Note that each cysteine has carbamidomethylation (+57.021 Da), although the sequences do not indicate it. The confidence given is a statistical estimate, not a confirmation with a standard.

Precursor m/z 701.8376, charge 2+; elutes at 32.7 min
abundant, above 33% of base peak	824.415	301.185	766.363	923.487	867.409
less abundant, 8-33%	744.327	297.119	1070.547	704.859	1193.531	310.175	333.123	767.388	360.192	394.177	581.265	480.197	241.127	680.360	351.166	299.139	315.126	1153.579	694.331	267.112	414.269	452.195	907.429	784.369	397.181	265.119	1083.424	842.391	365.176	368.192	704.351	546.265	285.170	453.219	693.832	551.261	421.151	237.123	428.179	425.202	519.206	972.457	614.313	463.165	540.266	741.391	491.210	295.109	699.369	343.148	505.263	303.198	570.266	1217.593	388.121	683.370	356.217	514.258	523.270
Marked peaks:
  310.175 y2
  333.123 b3
  394.177 int M[+15.9949]FV
  452.195 a4
  463.165 b4-NH3
  480.197 b4
  680.360 y6
  767.388 y7
  824.415 y8
  923.487 y9
  1070.547 y10
  1217.593 y11
Shortlist:
- GQM[+15.9949]FVGSGVDVYK 99%
Modifications: oxidation on M3 | Elemental formula: C62H95N15O20S | Mass error: +0.6 ppm | Explained intensity: 30% | Bonds covered: 7 of 12 | Neutral mass: 1401.661 Da | Residues the ladder does not order: G1-Q2, G8-V11, Y12-K13

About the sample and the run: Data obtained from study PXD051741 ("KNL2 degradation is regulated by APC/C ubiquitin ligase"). Sample source (organism): Arabidopsis thaliana. Conditions of this sample: extract: IgG bead affinity purification, in-gel tryptic digest. Proteolysis: trypsin. Note that the instrument was maXis.